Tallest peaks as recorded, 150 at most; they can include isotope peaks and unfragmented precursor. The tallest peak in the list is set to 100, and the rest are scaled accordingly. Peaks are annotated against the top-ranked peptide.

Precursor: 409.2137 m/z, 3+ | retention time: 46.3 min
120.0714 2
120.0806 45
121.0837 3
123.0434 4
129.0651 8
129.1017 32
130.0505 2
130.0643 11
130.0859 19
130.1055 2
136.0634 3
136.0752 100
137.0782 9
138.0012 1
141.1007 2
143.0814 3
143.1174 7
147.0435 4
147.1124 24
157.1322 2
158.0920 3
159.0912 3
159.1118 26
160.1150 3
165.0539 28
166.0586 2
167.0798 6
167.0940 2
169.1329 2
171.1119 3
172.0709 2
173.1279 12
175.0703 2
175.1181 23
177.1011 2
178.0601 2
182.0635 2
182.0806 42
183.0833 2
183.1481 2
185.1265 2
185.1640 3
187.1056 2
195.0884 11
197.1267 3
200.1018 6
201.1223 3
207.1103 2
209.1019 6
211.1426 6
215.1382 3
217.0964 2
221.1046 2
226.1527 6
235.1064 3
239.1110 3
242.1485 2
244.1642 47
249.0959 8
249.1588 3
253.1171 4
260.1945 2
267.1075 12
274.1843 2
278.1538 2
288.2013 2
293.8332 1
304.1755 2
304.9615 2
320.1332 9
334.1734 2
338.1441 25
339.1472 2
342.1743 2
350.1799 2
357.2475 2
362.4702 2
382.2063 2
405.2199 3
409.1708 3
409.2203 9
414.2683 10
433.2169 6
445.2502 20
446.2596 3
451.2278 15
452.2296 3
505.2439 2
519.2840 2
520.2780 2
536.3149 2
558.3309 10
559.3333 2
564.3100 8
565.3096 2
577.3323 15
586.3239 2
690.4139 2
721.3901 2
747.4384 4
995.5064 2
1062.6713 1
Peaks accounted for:
mz,ion
175.1181,y(1) +R
274.1843,y(2) +V
445.2502,y(4) +GN
558.3309,y(5) +L
721.3901,y(6) +Y
143.0814,b(2) +AA
342.1743,b(4) +AQ
505.2439,b(5) +Y
158.0920,y(1)-NH3
995.5064,y(8)-NH3
334.1734,int(YLG)
136.0752,imm Y
137.0782,imm Y M+1
559.3333,y(5) M+1
Peptide: AAAQYYLGNVR (98%)
Mass error: -4.8 ppm; Source protein: Tetratricopeptide repeat protein 4 (Ttc4, Q8R3H9); Location: 124-134; Protein's organism: Mus musculus; Stretches of unproven order: A3-Q4, G8-N9

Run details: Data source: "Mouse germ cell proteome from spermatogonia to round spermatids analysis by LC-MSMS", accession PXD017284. Organism(s): Mus musculus. Proteins were proteolysed with trypsin. Spectra were recorded on Q Exactive HF using HCD fragmentation.